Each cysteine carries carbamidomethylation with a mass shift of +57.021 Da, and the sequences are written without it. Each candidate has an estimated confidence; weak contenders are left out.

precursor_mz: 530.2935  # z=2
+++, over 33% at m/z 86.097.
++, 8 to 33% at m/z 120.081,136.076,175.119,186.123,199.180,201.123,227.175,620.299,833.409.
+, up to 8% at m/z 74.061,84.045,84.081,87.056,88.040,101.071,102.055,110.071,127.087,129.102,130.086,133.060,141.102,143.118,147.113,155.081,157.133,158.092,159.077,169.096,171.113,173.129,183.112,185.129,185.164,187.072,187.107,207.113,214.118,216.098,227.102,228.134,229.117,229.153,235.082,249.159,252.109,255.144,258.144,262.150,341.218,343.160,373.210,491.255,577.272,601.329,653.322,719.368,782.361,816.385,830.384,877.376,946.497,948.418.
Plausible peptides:
1. ILNVETNTR - 99%
Mods: none; Elemental formula: C44H78N14O16; Monoisotopic mass: 1058.5720 Da; Precursor error: +0.4 ppm; Intensity explained: 65%; Bonds covered: 6 of 8; Source protein: Apolipoprotein B-100 (apobb.2, A0A8M1RMK1); Residues whose order the peaks leave open: T6-T8
Peak identities: imm T (74.061); imm E-H2O (84.045); imm L/I (86.097); imm N (87.056); imm E (102.055); y(1)-NH3 (158.092); y(1) (175.119); internal-NV-CO (186.123); a(2) (199.180); internal-VE-CO (201.123); internal-NV (214.118); internal-TN (216.098); b(2) (227.175); internal-LN (228.134); internal-VE (229.117); b(3) (341.218); internal-NVE (343.160); y(4) (491.255); y(5) (620.299); y(6) (719.368); y(7)-NH3 (816.385); y(7) (833.409); y(8) (946.497)

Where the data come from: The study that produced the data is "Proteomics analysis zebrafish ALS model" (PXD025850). The specimen is from Danio rerio. Conditions of this sample: material: whole larvae; time: 6 days post fertilization. The digestion used trypsin. Acquired on Q Exactive.